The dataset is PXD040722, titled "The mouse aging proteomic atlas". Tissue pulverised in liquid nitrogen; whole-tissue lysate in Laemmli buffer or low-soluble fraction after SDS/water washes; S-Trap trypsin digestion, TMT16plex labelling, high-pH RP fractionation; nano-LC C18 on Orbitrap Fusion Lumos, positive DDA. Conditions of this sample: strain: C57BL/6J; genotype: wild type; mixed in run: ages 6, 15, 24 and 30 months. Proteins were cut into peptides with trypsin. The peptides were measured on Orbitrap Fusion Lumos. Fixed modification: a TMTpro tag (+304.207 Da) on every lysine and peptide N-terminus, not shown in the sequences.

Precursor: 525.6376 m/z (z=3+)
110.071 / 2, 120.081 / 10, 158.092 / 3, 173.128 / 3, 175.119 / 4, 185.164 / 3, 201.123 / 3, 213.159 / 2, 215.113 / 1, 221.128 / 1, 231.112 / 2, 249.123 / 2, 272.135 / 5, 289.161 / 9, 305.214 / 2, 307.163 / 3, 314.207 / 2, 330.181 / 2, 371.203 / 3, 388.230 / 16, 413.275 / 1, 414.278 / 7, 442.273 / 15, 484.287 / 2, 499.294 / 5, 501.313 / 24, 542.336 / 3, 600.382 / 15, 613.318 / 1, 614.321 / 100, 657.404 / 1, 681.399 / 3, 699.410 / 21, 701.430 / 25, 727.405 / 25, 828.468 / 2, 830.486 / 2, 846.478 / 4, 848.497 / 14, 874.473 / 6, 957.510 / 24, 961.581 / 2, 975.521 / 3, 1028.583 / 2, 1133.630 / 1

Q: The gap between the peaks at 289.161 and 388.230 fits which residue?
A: Between the peaks lies a gap of 99.069, matching valine (V), for which the residue mass is 99.068.

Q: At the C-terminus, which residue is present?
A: R (arginine).

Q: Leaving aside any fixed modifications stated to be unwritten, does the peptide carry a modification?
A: No, none.

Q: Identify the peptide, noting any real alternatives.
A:
#1 HGDIFTVLVGGR | 99%

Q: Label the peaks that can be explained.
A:
immonium H	110.071
immonium F	120.081
y1-NH3	158.092
int. TV-CO	173.128
y1	175.119
int. VL-CO	185.164
int. TV	201.123
int. VL	213.159
y2-NH3	215.113
int. FT-CO	221.128
int. FT-H2O	231.112
int. FT	249.123
y3-NH3	272.135
y3	289.161
cleaved tag	305.214
int. TVL	314.207
y4-NH3	371.203
y4	388.230
int. TVLV	413.275
a1	414.278
b1	442.273
y5-NH3	484.287
b2	499.294
y5	501.313
y6	600.382
b3	614.321
a4	699.410
y7	701.430
b4	727.405
y8-H2O	830.486
a5	846.478
y8	848.497
b5	874.473
b6-H2O	957.510
y9	961.581
b6	975.521
y11	1133.630